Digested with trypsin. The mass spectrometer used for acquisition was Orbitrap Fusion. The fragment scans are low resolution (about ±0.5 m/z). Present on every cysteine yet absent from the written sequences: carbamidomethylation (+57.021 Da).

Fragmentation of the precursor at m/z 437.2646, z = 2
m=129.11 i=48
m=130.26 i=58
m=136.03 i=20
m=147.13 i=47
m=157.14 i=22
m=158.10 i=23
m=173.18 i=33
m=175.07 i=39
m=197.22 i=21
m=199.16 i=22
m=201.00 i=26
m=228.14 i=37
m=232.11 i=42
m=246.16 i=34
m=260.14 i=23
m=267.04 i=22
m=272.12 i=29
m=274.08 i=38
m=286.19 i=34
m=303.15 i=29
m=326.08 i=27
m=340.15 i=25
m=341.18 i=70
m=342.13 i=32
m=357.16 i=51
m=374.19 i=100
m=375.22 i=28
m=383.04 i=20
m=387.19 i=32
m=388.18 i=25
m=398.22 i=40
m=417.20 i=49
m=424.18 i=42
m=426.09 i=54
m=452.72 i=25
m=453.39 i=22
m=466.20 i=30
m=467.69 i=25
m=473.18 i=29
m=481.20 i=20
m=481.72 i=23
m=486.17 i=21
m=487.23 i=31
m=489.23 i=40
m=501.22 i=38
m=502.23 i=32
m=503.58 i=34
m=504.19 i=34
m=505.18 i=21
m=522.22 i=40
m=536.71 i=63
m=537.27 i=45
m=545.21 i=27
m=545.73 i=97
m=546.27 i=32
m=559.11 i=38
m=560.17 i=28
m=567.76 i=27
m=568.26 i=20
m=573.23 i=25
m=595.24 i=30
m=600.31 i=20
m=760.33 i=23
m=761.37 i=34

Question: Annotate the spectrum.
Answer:
ion	m/z
y1	147.13
y2	260.14
y3	374.19
y4	487.23
y5	600.31
y6	760.33
b2	274.08
b3	387.19
y1-H2O	129.11
a2	246.16
y3 iso1	375.22

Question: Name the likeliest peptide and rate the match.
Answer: ICILNIK
Probability correct: 0.98

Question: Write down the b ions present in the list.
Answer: b2 and b3.